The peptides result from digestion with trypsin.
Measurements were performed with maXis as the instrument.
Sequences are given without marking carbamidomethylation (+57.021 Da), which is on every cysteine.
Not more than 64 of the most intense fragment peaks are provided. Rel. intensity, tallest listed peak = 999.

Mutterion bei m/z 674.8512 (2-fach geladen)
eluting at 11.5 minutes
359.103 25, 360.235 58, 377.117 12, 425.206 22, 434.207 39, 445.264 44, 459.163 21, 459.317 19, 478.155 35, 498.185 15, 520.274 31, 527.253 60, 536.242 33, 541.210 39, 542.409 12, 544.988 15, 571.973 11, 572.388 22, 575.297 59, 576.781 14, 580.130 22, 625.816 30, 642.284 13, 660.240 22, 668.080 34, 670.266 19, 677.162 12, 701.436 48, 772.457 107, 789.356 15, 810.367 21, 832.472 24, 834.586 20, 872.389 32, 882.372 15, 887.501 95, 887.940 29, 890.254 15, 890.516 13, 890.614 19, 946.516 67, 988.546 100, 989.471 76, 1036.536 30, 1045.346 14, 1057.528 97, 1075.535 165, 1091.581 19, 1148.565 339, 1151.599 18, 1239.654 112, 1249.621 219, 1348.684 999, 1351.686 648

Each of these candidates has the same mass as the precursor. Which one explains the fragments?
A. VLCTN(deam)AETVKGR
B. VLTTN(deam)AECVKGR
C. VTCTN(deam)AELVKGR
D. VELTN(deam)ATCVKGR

The answer is VTCTN(deam)AELVKGR, option C. b and y ions matched to peaks: 4 for A, 3 for B, 9 for C and 3 for D.

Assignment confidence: 99%
Labelled peaks: prec at 1348.684 | y10 at 1148.565 | y11 at 1249.621 | y7 at 772.457 | y9 at 988.546 | y8 at 887.501 | b9 at 989.471 | y3 at 360.235 | y6 at 701.436 | b8-18 at 872.389 | y5 at 572.388